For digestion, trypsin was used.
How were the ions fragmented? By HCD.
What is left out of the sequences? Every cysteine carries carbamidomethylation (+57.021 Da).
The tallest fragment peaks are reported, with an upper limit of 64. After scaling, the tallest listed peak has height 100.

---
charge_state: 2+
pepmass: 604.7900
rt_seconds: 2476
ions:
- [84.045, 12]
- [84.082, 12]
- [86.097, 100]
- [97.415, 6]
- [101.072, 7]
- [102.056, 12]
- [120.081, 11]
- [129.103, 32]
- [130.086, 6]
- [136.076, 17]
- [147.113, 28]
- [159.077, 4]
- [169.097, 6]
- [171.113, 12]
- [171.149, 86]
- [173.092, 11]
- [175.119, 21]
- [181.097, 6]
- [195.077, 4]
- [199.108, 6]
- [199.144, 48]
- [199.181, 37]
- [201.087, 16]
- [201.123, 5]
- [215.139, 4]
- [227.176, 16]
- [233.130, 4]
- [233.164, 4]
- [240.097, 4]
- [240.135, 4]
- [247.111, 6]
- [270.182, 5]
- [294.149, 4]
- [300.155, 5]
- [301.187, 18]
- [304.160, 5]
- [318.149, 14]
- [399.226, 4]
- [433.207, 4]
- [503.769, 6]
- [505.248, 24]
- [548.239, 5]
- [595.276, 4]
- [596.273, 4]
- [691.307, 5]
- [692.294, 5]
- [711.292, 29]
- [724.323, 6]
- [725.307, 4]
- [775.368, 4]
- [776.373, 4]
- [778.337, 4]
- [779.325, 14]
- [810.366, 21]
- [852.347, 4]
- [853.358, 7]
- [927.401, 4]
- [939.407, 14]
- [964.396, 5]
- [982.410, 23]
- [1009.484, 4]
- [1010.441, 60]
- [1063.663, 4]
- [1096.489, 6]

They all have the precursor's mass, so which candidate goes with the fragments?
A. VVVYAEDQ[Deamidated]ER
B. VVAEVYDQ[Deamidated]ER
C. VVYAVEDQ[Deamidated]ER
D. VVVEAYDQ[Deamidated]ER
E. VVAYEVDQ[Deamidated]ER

B, i.e. VVAEVYDQ[Deamidated]ER. Totals of matched b and y ions: 7 for A, 12 for B, 7 for C, 8 for D and 9 for E.

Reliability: 0.99
Fragment ions: 84.045 Imm-E-H2O | 102.056 Imm-E | 136.076 Imm-Y | 171.149 a2 | 175.119 y1 | 199.144 b2 | 270.182 b3 | 300.155 int. VAE | 304.160 y2 | 399.226 b4 | 433.207 y3 | 548.239 y4 | 596.273 precursor-NH3++ | 711.292 y5 | 776.373 b7 | 810.366 y6 | 939.407 y7 | 1010.441 y8